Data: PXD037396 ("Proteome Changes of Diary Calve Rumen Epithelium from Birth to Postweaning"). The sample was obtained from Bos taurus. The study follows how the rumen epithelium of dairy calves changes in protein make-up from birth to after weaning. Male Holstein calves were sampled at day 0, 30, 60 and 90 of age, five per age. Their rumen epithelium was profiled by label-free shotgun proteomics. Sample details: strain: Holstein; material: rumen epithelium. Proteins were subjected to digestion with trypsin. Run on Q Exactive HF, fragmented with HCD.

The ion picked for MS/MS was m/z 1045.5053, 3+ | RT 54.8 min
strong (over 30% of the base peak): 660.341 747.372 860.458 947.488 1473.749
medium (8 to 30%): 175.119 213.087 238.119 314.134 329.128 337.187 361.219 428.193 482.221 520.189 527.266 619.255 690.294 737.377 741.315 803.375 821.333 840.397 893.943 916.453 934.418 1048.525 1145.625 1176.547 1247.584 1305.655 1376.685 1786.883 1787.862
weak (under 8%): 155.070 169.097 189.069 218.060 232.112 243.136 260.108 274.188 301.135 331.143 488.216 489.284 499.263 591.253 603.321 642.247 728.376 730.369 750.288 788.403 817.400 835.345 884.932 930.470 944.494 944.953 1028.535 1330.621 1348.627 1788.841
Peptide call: MGMEAVMALLEATPDTPAC[Carbamidomethyl]VVSLSGNQSVR [99%]
Modifications: carbamidomethylation on C19; Matched intensity: 78%; Source protein: ATP-dependent 6-phosphofructokinase, liver type (PFKL, A1A4J1); Protein positions: 316-345; Species: Bos taurus; Observed mass: 3133.494 Da; Residues the ladder does not order: M1-G2, M3-A5, M7-A8, L10-E11, P14-T16, N26-Q27
Assigned peaks: 169.097 int. PA, 175.119 y1, 189.069 b2, 213.087 int. PD, 232.112 int. C[Carbamidomethyl]V-CO, 243.136 int. LE, 260.108 int. C[Carbamidomethyl]V, 274.188 y2, 314.134 int. TPD, 329.128 int. PAC[Carbamidomethyl], 331.143 int. AC[Carbamidomethyl]V, 361.219 y3, 428.193 int. PAC[Carbamidomethyl]V, 482.221 int. PDTPA, 520.189 b5, 527.266 int. PAC[Carbamidomethyl]VV, 603.321 y5, 619.255 b6, 660.341 y6, 728.376 y14-H2O++, 737.377 y14++, 747.372 y7, 821.333 b8, 860.458 y8, 884.932 y17-H2O++, 893.943 y17++, 930.470 y9-NH3, 934.418 b9, 947.488 y9, 1145.625 y11, 1176.547 b11, 1247.584 b12, 1305.655 y12, 1330.621 b13-H2O, 1348.627 b13, 1376.685 y13, 1473.749 y14, 1786.883 y17